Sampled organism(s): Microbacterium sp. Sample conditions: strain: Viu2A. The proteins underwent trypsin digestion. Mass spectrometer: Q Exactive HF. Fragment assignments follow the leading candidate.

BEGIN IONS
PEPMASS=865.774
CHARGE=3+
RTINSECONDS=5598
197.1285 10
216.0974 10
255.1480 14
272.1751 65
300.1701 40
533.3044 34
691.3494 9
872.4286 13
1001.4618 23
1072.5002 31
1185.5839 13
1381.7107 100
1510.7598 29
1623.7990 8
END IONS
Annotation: 533.3044 y5, 872.4286 y8 +SHD, 1001.4618 y9 +E, 1072.5002 y10 +A, 1185.5839 y11 +I, 1381.7107 y13 +PV, 691.3494 y13++, 1510.7598 y14 +E, 300.1701 b2 +WL, 272.1751 a2, 197.1285 internal-PV, 216.0974 internal-NT
Proposed sequence: WLETAGVNTLEPVIAESHDGTISR (90%)
Modifications: none
Calculated monoisotopic mass: 2594.2976 Da
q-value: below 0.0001